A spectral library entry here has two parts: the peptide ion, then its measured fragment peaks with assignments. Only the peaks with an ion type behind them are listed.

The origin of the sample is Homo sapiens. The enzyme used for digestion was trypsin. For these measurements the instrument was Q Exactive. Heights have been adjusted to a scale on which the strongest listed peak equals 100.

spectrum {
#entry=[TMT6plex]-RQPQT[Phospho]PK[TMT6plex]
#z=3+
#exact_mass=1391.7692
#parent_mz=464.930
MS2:
pic 473.328 / 100 <y2>
pic 230.170 / 70 <intact tag>
pic 497.303 / 69 <b2-NH3>
pic 411.742 / 43 <b5-H3PO4^2+>
pic 376.275 / 40 <y1>
pic 386.272 / 31 <b1>
pic 112.087 / 22 <Imm-R-NH3>
pic 432.271 / 13 <precursor-H3PO4^3+>
pic 556.365 / 12 <y3-H3PO4>
pic 257.668 / 12 <b2^2+>
pic 193.639 / 11 <b1^2+>
pic 249.155 / 11 <b2-NH3^2+>
pic 237.168 / 9 <y2^2+>
pic 306.195 / 9 <b3^2+>
pic 611.384 / 8 <b3>
pic 722.415 / 8 <b4-NH3>
pic 739.440 / 6 <b4>
}
How sure: 99%